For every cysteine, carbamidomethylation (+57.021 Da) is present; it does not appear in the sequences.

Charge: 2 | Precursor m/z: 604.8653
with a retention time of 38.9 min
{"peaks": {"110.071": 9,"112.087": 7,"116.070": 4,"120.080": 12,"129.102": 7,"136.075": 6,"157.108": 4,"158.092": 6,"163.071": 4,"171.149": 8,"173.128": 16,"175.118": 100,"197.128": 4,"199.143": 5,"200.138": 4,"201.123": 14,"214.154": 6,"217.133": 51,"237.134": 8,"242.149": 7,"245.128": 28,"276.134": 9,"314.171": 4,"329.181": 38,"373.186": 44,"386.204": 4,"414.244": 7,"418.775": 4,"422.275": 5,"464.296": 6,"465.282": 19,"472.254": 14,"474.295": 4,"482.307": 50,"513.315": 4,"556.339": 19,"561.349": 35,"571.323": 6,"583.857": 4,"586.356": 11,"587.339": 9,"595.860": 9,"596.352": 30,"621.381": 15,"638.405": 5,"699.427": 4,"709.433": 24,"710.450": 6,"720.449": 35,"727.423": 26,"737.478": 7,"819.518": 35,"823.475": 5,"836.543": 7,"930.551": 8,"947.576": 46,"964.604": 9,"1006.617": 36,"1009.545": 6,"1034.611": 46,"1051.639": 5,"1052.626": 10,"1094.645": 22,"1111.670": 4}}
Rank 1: PFQVVRPPLR
How sure: almost certain
Chemical formula: C57H93N17O12 | Theoretical neutral mass: 1207.7190 Da | Precursor mass error: -2.4 ppm | Explained intensity: 73% | Bond coverage: 7 of 9 | Peptide ends: one end was not made by the enzyme
Fragment annotation: y1 = 175.118; y4 = 482.307; y5 = 638.405; y6 = 737.478; y7 = 836.543; y7 2+ = 418.775; y8 = 964.604; y9 = 1111.670; y9 2+ = 556.339; b2 = 245.128; b3 = 373.186; b4 = 472.254; b5 = 571.323; b6 = 727.423; b9 = 1034.611; y1-H2O = 157.108; y1-NH3 = 158.092; y4-H2O = 464.296; y4-NH3 = 465.282; y5-NH3 = 621.381; y6-NH3 = 720.449; y7-NH3 = 819.518; y8-NH3 = 947.576; y8-NH3 2+ = 474.295; y9-NH3 = 1094.645; a2 = 217.133; a6 = 699.427; a9 = 1006.617; precursor-H2O 2+ = 595.860; precursor-NH3 2+ = 596.352; internal-VV-CO = 171.149; internal-VV = 199.143; internal-FQ = 276.134; immonium R-NH3 = 112.087; immonium F = 120.080

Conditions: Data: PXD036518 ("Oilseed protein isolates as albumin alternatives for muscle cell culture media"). Experimental condition: organism: Brassica napus; material: rapeseed protein isolate; extract: alkaline extraction, acid precipitation, soluble at pH 7.2, ultrafiltration 3 kDa. Proteins were subjected to digestion with trypsin. How were the spectra acquired? On Orbitrap Exploris 480, using HCD.